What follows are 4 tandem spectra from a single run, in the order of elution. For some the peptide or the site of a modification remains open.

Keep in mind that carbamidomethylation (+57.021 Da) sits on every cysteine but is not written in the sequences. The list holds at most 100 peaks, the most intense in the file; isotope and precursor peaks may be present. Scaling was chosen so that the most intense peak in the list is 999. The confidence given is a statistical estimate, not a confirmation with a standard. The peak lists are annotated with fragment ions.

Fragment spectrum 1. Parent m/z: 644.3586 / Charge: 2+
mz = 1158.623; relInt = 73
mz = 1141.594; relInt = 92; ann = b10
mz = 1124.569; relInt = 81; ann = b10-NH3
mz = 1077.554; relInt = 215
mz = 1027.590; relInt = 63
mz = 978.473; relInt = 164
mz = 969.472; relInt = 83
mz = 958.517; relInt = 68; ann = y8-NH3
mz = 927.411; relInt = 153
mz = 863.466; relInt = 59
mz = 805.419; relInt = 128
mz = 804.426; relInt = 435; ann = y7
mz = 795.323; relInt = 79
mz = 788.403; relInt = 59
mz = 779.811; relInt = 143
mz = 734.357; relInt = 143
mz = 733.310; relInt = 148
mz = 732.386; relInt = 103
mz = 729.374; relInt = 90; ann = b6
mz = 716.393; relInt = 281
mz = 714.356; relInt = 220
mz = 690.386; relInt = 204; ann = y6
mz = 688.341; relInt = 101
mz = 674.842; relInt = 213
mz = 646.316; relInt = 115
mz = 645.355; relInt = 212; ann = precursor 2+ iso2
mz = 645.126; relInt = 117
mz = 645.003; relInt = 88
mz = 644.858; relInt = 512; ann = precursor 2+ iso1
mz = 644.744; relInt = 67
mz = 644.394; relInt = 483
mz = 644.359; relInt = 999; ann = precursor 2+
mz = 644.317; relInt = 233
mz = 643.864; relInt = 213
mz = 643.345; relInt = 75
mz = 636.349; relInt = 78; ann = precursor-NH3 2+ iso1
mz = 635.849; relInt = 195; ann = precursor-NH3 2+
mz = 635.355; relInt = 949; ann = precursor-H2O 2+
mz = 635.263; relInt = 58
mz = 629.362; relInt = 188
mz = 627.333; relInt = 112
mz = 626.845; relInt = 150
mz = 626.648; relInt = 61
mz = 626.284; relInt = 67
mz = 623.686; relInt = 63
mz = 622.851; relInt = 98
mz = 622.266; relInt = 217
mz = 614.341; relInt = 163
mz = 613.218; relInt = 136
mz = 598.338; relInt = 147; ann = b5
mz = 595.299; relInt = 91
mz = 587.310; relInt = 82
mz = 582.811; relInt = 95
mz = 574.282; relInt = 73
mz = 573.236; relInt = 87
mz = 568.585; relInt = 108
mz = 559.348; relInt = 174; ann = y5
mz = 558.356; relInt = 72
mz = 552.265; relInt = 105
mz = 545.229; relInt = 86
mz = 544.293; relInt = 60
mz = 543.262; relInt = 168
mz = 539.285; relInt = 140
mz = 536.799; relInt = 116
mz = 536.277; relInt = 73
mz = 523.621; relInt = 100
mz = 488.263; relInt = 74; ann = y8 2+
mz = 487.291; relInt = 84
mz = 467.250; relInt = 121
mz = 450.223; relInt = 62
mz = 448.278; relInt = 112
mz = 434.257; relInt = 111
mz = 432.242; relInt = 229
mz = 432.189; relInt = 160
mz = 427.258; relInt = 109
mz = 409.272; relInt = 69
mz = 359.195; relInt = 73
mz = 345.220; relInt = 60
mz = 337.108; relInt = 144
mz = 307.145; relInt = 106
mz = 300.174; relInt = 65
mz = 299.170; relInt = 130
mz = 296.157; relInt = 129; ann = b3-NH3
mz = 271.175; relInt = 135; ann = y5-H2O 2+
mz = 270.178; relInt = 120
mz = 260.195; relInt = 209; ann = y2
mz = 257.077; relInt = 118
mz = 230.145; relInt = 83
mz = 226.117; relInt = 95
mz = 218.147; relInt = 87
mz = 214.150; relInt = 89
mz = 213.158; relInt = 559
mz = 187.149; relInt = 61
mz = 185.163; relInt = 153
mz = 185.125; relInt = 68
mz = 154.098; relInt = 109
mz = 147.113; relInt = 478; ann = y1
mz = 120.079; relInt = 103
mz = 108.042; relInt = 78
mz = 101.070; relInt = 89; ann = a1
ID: QALK[+43.0058]NMGEILK (0.45); or [+43.0058]-QALKNMGEILK (0.40)
Protein match: 2-iminobutanoate/2-iminopropanoate deaminase (RIDA, P52758)
Observed mass: 1286.703 Da

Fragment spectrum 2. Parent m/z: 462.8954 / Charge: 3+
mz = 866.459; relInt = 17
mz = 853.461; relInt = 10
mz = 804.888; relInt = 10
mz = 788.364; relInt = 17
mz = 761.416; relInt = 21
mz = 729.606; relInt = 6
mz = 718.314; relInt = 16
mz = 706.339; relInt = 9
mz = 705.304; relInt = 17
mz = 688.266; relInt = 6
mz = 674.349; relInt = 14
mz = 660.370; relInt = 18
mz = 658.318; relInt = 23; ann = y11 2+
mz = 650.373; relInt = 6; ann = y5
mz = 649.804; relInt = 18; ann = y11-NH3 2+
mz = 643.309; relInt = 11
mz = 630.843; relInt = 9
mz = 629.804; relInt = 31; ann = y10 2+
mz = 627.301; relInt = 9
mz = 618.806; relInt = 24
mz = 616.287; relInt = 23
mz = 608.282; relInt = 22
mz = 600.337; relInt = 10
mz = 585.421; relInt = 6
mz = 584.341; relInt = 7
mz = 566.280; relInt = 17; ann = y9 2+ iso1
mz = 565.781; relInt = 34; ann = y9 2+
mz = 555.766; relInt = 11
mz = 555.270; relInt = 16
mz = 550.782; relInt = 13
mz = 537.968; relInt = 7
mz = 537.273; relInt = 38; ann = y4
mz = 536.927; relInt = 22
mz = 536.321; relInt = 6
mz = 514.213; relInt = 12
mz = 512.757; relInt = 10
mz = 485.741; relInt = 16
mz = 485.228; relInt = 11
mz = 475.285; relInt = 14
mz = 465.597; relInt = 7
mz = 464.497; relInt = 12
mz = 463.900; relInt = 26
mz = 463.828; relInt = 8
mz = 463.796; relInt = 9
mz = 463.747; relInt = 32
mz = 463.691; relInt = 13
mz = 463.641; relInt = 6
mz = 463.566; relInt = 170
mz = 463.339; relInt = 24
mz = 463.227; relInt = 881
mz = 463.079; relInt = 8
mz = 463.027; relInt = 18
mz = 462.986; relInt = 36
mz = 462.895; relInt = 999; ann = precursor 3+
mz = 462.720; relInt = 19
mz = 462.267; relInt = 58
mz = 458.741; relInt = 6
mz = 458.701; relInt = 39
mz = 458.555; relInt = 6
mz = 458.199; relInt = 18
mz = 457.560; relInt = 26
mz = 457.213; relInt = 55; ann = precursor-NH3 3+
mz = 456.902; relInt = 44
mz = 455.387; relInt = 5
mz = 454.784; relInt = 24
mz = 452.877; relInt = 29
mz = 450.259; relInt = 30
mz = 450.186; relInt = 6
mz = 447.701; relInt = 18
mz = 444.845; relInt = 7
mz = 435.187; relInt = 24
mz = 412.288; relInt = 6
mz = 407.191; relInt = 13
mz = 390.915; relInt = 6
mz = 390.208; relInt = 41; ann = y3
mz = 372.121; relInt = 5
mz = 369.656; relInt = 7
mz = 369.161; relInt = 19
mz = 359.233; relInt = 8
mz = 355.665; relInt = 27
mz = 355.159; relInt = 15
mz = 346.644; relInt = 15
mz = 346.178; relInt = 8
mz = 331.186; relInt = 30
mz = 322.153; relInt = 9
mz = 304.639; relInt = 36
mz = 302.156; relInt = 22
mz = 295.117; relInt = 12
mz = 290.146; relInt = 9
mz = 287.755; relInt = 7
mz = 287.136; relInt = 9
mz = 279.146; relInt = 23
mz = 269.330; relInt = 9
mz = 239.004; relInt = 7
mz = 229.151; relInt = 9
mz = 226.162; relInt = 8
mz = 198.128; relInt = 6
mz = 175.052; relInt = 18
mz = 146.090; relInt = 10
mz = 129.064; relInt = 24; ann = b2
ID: AGQLLSELFTNR and a calcium ion in place of two protons (+37.947 Da), position not fixed by the fragments (0.40); or AGQLISELFTNR with a calcium ion in place of two protons (+37.947 Da); the site is not settled (0.40)
Observed mass: 1385.664 Da

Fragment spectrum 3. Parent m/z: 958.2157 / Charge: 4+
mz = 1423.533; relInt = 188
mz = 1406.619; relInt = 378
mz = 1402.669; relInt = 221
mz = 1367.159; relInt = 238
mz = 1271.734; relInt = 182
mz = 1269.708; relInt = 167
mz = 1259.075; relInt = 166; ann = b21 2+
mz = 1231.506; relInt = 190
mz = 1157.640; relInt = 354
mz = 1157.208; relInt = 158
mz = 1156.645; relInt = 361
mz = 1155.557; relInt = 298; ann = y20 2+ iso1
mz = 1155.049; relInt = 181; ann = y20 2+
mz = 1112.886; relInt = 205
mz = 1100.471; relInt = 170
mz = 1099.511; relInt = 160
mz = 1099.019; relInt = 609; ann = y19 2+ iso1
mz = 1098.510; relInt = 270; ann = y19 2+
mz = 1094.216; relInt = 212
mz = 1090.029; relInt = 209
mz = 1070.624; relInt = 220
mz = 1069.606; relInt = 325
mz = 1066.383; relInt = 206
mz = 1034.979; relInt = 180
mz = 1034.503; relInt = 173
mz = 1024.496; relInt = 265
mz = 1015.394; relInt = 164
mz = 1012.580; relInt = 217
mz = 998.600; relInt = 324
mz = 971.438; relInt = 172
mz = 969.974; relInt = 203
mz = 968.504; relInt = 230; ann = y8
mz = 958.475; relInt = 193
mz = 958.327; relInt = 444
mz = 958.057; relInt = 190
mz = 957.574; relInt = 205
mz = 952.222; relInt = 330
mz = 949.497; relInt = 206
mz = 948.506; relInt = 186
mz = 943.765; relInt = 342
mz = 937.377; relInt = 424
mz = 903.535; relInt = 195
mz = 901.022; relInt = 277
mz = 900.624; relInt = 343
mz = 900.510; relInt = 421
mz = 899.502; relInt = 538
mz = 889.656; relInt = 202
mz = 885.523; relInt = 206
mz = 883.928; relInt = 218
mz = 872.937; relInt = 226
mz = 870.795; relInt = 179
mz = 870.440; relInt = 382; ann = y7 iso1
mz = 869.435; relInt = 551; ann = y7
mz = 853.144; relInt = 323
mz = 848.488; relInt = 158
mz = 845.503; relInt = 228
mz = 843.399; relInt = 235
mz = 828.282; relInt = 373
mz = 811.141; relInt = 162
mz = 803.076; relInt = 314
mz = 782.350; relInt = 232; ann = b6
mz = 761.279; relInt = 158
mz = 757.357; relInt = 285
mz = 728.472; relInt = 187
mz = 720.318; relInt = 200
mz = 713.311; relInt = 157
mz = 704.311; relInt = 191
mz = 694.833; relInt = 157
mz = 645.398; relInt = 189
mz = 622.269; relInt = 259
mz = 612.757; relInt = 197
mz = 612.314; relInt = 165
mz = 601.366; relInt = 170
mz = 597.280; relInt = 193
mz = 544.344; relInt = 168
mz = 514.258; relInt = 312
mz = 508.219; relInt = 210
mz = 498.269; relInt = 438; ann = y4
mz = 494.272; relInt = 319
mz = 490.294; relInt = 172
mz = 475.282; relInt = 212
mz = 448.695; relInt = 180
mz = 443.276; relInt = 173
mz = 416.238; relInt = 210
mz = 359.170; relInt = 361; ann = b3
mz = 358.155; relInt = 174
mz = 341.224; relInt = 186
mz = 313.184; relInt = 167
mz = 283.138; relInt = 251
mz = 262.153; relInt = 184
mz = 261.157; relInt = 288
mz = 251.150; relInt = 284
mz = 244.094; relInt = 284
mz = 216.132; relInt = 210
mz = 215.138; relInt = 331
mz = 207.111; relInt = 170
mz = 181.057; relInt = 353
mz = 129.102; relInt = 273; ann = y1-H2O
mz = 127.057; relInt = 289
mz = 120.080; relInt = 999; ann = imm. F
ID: MLNPYYNQAYFLLEEGSKPEEVDQVLEEFGFK picked at isotope +3 (0.60); or MLNPYYNQAYFLLEEGSKPEEVDQ[+0.9840]VLEEFGFK picked at isotope +2 (0.20)
Observed mass: 3828.834 Da (M+3 peak)

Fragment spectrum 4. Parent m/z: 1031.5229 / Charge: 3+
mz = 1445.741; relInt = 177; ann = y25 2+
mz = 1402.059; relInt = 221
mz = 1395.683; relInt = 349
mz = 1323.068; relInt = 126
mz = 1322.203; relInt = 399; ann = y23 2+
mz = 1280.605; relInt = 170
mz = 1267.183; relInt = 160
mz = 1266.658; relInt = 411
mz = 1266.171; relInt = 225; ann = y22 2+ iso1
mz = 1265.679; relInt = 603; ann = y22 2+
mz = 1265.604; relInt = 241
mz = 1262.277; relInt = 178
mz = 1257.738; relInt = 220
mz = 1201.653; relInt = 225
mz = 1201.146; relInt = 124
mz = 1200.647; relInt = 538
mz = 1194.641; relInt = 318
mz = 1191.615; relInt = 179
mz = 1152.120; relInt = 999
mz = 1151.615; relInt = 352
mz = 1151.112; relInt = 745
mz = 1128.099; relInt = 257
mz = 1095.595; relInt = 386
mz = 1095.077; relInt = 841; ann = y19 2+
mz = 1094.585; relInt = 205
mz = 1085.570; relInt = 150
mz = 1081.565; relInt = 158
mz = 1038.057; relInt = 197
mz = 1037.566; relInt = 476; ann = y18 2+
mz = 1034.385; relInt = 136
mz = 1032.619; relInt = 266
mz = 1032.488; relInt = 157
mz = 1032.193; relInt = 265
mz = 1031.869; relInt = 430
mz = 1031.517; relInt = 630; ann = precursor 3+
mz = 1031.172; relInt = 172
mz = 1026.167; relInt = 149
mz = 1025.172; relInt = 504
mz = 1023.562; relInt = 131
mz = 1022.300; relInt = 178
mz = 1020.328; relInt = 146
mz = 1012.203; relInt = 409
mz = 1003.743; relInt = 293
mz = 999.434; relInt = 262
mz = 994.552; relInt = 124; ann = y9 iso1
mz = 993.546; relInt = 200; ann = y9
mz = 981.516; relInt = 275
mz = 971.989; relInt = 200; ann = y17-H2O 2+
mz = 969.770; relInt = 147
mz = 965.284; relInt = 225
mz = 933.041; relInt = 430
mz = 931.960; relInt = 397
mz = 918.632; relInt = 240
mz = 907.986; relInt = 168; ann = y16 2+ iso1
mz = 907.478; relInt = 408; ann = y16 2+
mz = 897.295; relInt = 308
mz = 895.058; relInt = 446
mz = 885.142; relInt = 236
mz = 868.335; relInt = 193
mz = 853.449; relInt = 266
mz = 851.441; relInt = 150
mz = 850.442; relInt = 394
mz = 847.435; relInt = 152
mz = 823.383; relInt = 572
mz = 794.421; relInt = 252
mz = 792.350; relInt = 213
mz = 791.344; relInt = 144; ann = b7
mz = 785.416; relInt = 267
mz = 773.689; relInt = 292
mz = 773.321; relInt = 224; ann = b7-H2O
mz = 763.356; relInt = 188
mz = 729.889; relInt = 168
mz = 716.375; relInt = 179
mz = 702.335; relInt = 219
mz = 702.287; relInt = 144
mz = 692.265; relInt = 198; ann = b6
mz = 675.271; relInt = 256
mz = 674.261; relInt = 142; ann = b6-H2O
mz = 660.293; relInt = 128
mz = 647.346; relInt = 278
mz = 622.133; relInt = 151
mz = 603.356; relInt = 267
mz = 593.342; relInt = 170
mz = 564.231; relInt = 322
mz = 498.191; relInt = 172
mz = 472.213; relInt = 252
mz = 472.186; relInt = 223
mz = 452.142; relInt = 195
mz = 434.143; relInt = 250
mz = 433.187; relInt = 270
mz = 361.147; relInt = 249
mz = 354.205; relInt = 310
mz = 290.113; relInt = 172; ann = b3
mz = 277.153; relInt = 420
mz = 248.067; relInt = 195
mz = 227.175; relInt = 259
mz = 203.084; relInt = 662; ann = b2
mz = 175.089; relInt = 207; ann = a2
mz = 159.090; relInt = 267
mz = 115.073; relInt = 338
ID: MASCLEVLDLFLN[+0.9840]QPHMVLSSFVLAEK (0.20); or MASCLEVLDLFLNQPHMVLSSFVLAEK picked at isotope +1 (0.10)
Observed mass: 3091.547 Da

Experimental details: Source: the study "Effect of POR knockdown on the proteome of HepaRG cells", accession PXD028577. Sample source (organism): Homo sapiens. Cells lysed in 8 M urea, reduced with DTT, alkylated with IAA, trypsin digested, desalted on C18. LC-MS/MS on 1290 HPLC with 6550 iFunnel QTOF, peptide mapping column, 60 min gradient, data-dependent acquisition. Sample details: strain: HepaRG; material: differentiated HepaRG cells; genotype: vector control. Protease used: trypsin. The measurements were made on 6550 iFunnel Q-TOF LC/MS.